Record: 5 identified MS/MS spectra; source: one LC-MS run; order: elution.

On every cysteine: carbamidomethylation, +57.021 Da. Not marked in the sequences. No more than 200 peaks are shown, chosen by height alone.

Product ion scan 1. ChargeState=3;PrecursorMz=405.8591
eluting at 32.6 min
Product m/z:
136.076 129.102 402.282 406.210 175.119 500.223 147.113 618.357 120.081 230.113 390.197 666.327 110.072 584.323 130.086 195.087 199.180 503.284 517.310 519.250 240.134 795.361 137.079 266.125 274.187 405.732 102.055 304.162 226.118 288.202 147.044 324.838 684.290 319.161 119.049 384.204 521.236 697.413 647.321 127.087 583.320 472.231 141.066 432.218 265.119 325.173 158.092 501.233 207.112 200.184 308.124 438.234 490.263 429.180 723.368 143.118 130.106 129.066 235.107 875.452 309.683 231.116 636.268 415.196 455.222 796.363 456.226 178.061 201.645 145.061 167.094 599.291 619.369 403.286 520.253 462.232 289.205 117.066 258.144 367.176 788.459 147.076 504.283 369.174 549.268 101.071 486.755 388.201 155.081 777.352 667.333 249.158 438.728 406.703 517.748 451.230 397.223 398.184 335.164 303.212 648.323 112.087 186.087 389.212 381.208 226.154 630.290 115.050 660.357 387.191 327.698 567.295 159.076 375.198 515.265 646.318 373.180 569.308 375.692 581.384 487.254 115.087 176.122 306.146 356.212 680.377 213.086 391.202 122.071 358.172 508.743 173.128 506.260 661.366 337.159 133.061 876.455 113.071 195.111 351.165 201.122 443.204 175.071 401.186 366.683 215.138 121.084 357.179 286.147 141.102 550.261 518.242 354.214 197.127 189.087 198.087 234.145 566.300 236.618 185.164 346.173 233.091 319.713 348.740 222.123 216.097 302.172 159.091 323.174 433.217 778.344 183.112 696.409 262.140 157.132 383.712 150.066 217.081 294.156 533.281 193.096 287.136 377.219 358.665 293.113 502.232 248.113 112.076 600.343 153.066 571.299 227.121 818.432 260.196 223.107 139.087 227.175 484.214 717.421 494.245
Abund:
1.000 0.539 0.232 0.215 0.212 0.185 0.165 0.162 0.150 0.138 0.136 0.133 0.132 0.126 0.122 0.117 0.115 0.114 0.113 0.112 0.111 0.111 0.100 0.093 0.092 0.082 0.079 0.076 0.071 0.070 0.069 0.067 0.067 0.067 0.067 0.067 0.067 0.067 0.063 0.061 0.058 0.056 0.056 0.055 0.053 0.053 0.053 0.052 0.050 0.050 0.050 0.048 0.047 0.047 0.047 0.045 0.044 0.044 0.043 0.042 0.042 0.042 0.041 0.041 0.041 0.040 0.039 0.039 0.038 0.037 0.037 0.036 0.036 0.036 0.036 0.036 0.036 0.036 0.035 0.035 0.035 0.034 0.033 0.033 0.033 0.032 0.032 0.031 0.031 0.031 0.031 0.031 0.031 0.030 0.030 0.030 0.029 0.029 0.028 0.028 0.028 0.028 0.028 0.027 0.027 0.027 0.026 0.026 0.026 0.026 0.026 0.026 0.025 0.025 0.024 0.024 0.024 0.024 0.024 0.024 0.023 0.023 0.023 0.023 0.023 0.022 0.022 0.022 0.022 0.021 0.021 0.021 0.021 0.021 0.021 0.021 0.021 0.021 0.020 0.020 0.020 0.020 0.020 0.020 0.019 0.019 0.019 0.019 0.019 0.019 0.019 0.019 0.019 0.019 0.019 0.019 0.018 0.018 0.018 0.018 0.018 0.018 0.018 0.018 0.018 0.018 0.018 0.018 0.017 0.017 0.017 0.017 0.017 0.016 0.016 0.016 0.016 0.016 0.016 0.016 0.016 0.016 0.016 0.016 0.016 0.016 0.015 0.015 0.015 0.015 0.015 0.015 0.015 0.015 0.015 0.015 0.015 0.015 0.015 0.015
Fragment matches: Imm-Q (101.071) | Imm-E (102.055) | Imm-R-NH3 (112.087) | Imm-F (120.081) | Imm-F isotope (121.084) | Imm-Y (136.076) | Imm-Y isotope (137.079) | y1-NH3 (158.092) | y1 (175.119) | y1 isotope (176.122) | a2 (265.119) | y2-H2O (286.147) | y2-NH3 (287.136) | b2 (293.113) | y2 (304.162) | y6^2+ (398.184) | y3-NH3 (415.196) | y3 (432.218) | y3 isotope (433.217) | y7^2+ (462.232) | y8-H2O^2+ (517.748) | y8-NH3^2+ (518.242) | y4 (519.250) | y4 isotope (520.253) | y6-H2O (777.352) | y6 (795.361) | y6 isotope (796.363)
Best hit: YEKEFSQER (99%)
Calculated mass: 1214.5568 Da
Bond coverage: 6 of 8
Protein: Palmitoyltransferase ZDHHC20 (Zdhhc20, Q5Y5T1)
Position in protein: 94-102
Neutral mass: 1214.555 Da
Another precursor seems to contribute: GHAYAVTDVRK, 3+, precursor 406.22. Ions: y1 (147.113) | b2 (195.087) | b3 (266.125) | y2 (303.212) | y3 (402.282) | b5 (500.223) | y4 (517.310) | b6 (599.291) | y5 (618.357) | y6 (717.421) | y7 (788.459)

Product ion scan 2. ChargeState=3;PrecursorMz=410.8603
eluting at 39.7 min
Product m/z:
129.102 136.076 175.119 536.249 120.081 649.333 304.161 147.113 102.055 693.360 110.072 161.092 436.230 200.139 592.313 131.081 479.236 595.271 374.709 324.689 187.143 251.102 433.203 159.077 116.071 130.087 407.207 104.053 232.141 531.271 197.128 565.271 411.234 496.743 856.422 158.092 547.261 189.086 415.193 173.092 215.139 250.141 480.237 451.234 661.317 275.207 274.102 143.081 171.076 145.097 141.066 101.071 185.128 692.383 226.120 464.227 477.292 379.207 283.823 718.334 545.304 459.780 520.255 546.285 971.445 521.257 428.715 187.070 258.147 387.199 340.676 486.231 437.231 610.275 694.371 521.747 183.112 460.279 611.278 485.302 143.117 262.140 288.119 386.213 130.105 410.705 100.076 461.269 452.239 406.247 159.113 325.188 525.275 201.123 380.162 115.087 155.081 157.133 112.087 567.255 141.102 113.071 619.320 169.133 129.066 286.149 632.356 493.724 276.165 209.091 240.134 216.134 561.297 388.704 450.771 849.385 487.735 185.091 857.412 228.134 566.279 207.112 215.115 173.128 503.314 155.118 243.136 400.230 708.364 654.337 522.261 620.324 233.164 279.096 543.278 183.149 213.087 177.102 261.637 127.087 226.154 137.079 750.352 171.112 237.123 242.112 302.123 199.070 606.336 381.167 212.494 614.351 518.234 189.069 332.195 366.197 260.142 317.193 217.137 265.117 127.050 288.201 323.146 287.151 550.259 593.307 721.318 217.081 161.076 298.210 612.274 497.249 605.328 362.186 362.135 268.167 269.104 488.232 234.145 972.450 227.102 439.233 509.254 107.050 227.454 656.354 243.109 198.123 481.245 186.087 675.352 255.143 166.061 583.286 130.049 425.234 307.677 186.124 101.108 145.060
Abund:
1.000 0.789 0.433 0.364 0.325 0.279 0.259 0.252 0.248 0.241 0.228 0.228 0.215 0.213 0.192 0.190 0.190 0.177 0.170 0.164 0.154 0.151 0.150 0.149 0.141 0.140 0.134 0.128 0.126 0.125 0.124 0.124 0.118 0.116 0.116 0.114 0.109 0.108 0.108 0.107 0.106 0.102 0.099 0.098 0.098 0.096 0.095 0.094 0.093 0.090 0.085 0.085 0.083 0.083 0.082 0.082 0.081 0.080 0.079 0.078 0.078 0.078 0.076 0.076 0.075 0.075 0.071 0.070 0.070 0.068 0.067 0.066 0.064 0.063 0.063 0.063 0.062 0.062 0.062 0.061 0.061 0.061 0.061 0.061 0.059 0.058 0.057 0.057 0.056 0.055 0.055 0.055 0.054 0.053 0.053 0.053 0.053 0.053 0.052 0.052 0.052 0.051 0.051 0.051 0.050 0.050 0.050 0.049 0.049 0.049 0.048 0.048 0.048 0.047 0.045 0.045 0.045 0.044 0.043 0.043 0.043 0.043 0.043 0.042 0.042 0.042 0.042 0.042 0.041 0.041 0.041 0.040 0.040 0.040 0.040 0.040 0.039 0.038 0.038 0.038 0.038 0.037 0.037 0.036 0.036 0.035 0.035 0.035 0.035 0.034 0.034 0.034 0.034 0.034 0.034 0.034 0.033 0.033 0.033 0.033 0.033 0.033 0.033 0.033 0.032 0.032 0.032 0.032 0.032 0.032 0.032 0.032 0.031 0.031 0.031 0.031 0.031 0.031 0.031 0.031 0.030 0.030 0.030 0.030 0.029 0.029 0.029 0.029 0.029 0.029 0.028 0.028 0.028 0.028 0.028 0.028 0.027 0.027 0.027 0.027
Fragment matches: Imm-K (101.108) | Imm-M (104.053) | y1-H2O (129.102) | y1-NH3 (130.087) | y1-H2O isotope (130.105) | Imm-Y (136.076) | Imm-Y isotope (137.079) | y1 (147.113) | a2 (161.092) | b2-H2O (171.076) | b2 (189.086) | b3-H2O (242.112) | internal-SAD (274.102) | y2 (275.207) | internal-TDA (288.119) | y3 (406.247) | y7^2+ (428.715) | y4 (477.292) | y8^2+ (486.231) | y9^2+ (521.747) | y10^2+ (565.271) | y5 (592.313) | y6-H2O (675.352) | y6 (693.360) | y7 (856.422) | y8 (971.445) | y8 isotope (972.450)
Best hit: TSADYTDAMKK (99%)
Calculated mass: 1229.5598 Da
Bond coverage: 10 of 10
Protein: NPC intracellular cholesterol transporter 1 (Npc1, O35604)
Position in protein: 1046-1056
Neutral mass: 1229.559 Da

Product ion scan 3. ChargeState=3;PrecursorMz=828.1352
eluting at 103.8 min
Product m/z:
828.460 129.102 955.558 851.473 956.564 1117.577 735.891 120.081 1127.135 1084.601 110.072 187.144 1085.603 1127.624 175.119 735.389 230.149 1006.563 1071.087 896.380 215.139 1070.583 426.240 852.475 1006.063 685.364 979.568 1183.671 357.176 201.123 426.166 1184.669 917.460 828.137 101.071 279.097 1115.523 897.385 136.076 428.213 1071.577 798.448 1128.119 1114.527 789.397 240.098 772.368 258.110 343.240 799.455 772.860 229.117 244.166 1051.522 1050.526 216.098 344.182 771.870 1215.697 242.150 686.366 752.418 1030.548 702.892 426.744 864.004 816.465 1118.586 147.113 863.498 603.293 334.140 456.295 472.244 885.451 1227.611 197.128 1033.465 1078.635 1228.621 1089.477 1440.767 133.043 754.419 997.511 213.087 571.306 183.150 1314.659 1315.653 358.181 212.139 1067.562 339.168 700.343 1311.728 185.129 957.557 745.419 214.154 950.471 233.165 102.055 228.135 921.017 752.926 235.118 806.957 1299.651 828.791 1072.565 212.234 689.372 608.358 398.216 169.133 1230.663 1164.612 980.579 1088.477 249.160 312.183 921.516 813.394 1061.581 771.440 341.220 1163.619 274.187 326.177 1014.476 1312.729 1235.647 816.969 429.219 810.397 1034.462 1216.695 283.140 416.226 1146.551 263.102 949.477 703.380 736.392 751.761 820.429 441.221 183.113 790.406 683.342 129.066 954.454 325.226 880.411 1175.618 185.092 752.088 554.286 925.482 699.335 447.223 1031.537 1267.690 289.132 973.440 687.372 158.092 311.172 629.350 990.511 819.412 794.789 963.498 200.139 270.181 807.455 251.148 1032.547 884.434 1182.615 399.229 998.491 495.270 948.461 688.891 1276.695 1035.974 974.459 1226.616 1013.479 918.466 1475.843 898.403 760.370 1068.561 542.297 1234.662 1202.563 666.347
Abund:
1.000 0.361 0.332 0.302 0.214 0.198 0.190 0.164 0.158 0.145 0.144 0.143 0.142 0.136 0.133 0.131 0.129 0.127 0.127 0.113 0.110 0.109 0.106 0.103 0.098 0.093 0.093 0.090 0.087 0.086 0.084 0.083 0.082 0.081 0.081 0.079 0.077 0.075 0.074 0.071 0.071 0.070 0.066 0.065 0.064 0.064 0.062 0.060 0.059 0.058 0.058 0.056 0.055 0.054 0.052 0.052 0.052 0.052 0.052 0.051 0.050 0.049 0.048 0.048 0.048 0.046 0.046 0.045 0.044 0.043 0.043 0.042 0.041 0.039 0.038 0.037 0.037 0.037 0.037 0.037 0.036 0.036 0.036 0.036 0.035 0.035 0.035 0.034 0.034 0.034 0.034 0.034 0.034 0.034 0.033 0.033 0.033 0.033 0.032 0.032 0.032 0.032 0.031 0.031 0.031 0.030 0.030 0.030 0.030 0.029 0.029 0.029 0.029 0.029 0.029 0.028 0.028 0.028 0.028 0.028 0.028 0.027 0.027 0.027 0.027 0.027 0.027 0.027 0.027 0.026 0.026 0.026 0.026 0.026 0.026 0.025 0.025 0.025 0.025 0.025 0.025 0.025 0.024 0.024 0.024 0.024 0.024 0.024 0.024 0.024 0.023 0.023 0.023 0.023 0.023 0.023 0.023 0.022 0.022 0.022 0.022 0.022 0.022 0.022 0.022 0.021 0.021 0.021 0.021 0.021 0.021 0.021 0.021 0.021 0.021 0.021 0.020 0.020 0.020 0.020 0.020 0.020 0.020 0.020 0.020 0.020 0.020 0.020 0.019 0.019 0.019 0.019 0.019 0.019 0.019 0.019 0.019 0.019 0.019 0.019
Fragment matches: Imm-Q (101.071) | Imm-E (102.055) | Imm-H (110.072) | Imm-F (120.081) | y1-NH3 (158.092) | y1 (175.119) | b2-H2O (212.139) | b2 (230.149) | b3-H2O (325.226) | y4-H2O (398.216) | y4 (416.226) | y8^2+ (426.240) | y8^2+ isotope (426.744) | b9-H2O^2+ (495.270) | y11^2+ (608.358) | b12^2+ (702.892) | b13^2+ (752.418) | b13^2+ isotope (752.926) | y7 (754.419) | y14-NH3^2+ (798.448) | y14^2+ (806.957) | y14^2+ isotope (807.455) | b14^2+ (816.465) | b14^2+ isotope (816.969) | p^3+ (828.137) | y8 (851.473) | y8 isotope (852.475) | y15^2+ (863.498) | y15^2+ isotope (864.004) | y16^2+ (921.017) | y16^2+ isotope (921.516) | y9 (979.568) | y9 isotope (980.579) | y18^2+ (1006.063) | y18^2+ isotope (1006.563) | y19-H2O^2+ (1061.581) | y19^2+ (1070.583) | y19^2+ isotope (1071.087) | y10 (1078.635) | y20^2+ (1127.135) | y11 (1215.697) | y11 isotope (1216.695) | y13 (1475.843)
Best hit: TKIEGLDIHFIHVKPPQLPSGR (99%)
Calculated mass: 2481.3856 Da
Bond coverage: 14 of 21
Protein: Epoxide hydrolase 1 (Ephx1, Q9D379)
Position in protein: 118-139
Neutral mass: 2481.384 Da

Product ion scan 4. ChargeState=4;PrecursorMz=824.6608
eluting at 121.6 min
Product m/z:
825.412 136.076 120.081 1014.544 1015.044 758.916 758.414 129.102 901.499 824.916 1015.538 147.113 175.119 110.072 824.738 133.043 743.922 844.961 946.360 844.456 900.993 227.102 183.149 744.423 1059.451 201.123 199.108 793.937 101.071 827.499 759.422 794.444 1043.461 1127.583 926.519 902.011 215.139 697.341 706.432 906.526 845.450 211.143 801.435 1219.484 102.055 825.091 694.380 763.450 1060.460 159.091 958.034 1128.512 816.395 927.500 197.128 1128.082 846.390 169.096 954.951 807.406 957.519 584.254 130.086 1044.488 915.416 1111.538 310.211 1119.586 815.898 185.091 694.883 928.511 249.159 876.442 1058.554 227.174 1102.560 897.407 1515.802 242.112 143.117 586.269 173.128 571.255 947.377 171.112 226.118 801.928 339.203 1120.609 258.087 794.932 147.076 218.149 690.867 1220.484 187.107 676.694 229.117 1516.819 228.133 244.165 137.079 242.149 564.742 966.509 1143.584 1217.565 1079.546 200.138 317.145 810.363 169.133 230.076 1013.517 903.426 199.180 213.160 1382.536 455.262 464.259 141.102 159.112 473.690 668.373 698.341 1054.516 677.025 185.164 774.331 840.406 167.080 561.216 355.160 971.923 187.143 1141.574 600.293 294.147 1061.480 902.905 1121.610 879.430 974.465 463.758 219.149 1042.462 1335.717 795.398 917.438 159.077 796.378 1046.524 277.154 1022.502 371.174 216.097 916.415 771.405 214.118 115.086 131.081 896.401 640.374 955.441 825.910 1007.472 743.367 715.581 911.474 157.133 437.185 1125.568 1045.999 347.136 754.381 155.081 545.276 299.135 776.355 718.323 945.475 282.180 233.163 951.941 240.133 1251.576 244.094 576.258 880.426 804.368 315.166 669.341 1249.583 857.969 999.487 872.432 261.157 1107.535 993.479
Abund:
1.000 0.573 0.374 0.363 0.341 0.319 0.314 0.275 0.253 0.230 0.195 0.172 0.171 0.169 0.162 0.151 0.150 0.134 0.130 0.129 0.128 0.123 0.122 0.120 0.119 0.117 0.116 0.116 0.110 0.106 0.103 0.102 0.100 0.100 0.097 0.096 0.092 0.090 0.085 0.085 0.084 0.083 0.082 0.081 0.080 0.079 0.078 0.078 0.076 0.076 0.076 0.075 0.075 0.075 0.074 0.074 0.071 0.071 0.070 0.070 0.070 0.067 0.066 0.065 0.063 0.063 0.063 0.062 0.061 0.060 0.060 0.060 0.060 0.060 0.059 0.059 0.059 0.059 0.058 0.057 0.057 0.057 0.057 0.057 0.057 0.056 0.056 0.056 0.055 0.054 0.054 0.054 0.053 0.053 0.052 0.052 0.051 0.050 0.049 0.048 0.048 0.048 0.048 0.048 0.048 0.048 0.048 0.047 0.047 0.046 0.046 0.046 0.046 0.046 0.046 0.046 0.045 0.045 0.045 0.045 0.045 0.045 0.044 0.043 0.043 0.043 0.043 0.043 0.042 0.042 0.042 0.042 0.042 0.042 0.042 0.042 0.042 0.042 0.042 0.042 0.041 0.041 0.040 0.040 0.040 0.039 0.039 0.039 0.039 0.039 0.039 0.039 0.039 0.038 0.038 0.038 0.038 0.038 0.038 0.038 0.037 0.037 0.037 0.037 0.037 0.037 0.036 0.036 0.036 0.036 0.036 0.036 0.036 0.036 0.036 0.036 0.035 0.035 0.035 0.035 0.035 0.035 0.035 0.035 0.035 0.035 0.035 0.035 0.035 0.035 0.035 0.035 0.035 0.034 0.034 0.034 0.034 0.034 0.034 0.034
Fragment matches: Imm-Q (101.071) | Imm-E (102.055) | Imm-H (110.072) | y1-H2O (129.102) | y1-NH3 (130.086) | Imm-C(cam) (133.043) | Imm-Y (136.076) | Imm-Y isotope (137.079) | y1 (147.113) | y2-H2O (200.138) | y2-NH3 (201.123) | y2 (218.149) | internal-GLA (242.149) | internal-LCY (437.185) | internal-TKPQ (455.262) | b8^2+ (473.690) | b4 (561.216) | y14^2+ (758.414) | y14^2+ isotope (758.916) | y14^2+ 2nd isotope (759.422) | b6 (774.331) | y15^2+ (793.937) | y15^2+ isotope (794.444) | y8 (827.499) | y16^2+ (844.456) | y16^2+ isotope (844.961) | b14-H2O^2+ (846.390) | y17^2+ (900.993) | y17^2+ isotope (901.499) | b8 (946.360) | y18^2+ (957.519) | b9 (1059.451) | b9 isotope (1060.460) | b10 (1219.484) | b10 isotope (1220.484) | b11 (1382.536) | y14 (1515.802)
Best hit: HYMEVNDGLCYLLTAPCTTTKPQTLGLAK (90%)
Calculated mass: 3294.6087 Da
Bond coverage: 13 of 28
Protein: Tyrosine-protein kinase Fgr (Fgr, P14234)
Position in protein: 213-241
Neutral mass: 3294.614 Da

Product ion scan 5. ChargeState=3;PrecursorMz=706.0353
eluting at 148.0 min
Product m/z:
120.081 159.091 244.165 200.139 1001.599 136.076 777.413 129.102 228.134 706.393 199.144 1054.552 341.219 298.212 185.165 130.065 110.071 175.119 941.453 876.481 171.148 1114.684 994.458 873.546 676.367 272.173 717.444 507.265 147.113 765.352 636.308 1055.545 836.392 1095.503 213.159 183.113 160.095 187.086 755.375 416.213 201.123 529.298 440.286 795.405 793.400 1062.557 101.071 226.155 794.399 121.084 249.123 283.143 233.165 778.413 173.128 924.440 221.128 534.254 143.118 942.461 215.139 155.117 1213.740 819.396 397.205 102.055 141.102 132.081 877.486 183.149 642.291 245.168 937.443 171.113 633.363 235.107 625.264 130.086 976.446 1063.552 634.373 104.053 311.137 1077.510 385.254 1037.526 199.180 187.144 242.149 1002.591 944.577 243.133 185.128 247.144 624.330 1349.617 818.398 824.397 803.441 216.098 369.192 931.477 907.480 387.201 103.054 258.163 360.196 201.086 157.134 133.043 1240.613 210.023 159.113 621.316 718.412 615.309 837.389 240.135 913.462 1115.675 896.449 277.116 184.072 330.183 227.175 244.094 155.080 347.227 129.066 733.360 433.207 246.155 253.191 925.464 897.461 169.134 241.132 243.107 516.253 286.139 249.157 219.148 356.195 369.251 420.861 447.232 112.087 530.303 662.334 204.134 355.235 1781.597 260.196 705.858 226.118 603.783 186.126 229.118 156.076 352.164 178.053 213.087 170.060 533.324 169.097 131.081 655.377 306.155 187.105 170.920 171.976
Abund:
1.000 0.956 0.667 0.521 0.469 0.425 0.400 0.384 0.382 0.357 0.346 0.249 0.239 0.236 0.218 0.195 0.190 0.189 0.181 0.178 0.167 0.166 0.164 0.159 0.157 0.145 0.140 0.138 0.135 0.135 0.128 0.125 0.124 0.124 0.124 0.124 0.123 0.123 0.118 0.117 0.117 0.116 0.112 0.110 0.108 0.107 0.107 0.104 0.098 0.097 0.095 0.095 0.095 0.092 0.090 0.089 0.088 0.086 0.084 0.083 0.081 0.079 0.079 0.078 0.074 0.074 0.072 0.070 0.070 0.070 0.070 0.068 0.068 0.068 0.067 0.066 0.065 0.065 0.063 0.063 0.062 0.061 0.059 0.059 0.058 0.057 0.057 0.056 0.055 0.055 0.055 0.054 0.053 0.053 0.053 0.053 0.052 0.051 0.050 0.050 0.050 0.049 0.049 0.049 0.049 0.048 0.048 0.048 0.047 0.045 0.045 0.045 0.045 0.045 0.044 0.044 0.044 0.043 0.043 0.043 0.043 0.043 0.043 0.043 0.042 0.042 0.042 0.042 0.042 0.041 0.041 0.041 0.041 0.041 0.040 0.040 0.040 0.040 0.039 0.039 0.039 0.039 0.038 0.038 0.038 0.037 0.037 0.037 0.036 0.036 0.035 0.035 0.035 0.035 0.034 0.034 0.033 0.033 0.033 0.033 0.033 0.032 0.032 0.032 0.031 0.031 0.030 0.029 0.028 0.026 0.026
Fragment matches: Imm-E (102.055) | Imm-M (104.053) | Imm-F (120.081) | Imm-F isotope (121.084) | y1-H2O (129.102) | y1-NH3 (130.086) | y1 (147.113) | Imm-W (159.091) | Imm-W isotope (160.095) | a2 (183.149) | y2-H2O (226.155) | y2 (244.165) | y2 isotope (245.168) | internal-LGD (286.139) | internal-WVT-H2O (369.192) | internal-WVT (387.201) | internal-PGLE (397.205) | y4 (416.213) | internal-FLGD (433.207) | y5 (529.298) | y5 isotope (530.303) | b6 (624.330) | internal-PGLENM (642.291) | y6 (676.367) | b7 (755.375) | y7 (777.413) | y7 isotope (778.413) | y8 (876.481) | y8 isotope (877.486) | a8 (913.462) | b8 (941.453) | b8 isotope (942.461) | y9 (1062.557) | y9 isotope (1063.552) | b10 (1240.613)
Best hit: LPGLENMWLWVTFLGDPK (99%)
Calculated mass: 2115.0863 Da
Bond coverage: 11 of 17
Protein: Glucose-6-phosphatase 3 (G6pc3, Q6NSQ9)
Position in protein: 19-36
Neutral mass: 2115.084 Da

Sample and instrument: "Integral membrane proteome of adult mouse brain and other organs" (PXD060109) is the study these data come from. The sample was sourced from Mus musculus. Sample details: genotype: wild type; material: lung; extract: integral membrane fraction (carbonate-extracted); time: adult. Peptides were generated by digestion with trypsin.